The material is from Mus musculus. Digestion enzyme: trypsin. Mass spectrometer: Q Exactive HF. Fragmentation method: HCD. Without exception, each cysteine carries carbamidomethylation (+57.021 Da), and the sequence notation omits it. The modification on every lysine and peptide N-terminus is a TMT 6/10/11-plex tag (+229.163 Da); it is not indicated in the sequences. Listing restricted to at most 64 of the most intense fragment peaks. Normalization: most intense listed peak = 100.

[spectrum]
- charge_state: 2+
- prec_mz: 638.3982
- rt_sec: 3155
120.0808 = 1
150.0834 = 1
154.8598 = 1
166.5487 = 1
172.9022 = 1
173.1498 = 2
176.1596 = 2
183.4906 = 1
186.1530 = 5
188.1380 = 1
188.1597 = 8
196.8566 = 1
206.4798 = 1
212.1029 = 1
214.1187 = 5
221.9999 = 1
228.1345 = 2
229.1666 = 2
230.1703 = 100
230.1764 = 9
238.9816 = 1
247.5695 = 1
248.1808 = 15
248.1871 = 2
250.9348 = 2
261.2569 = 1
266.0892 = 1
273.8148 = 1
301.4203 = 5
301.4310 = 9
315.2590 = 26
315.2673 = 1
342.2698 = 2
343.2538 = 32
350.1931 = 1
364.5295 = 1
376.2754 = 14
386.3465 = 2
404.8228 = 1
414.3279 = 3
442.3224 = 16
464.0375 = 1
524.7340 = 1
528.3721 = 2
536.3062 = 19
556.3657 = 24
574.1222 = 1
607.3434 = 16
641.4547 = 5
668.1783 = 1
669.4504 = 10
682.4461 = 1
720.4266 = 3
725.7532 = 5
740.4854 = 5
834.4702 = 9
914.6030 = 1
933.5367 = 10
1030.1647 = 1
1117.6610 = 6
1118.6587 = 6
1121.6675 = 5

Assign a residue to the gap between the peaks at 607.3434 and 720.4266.
The residue mass of leucine or isoleucine (L/I) is 113.0841, which matches the gap of 113.0832.

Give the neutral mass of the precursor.
The calculation (m/z − 1.00728) × 2 returns 1274.782 Da.

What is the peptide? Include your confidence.
IVNLACK - confident, 99%

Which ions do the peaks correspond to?
376.2754	y1
536.3062	y2
607.3434	y3
720.4266	y4
834.4702	y5
933.5367	y6
343.2538	b1
442.3224	b2
556.3657	b3
669.4504	b4
740.4854	b5
315.2590	a1
414.3279	a2
528.3721	a3
641.4547	a4
214.1187	int(VN)
228.1345	int(NL)
230.1703	intact tag

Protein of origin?
Alkyldihydroxyacetonephosphate synthase, peroxisomal (Agps, Q8C0I1), residues 208 to 214.